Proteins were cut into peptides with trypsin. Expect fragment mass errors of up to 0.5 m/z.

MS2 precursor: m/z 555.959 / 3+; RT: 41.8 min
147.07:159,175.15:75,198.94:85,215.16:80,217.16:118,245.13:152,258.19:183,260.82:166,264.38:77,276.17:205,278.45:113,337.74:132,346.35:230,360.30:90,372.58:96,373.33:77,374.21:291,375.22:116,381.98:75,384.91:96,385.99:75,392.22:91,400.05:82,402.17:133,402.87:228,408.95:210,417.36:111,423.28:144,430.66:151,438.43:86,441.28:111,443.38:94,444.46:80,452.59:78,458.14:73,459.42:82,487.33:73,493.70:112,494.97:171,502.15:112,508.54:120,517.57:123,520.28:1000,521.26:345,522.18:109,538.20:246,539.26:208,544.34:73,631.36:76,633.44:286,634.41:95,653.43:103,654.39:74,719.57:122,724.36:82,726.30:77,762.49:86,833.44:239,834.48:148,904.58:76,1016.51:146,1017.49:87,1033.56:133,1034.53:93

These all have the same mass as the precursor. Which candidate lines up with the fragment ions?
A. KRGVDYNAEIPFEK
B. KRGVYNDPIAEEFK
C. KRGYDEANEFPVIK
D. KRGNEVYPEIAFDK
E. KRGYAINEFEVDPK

Best fit: A
Count the b and y ions that match: 18 for A, 7 for B, 5 for C, 2 for D and 4 for E.

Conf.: 0.99
What each peak is: 147.07 y1 | 258.19 y2-H2O | 260.82 y4(2+) | 276.17 y2 | 360.30 b6(2+) | 381.98 y6(2+) | 417.36 y7(2+) or b7(2+) | 423.28 y3 | 441.28 b4 | 517.57 b9(2+) | 520.28 y4 | 521.26 y4 M+1 | 633.44 y5 | 634.41 y5 M+1 | 762.49 y6 | 833.44 y7 or b7 | 904.58 b8 | 1033.56 b9 | 1034.53 b9 M+1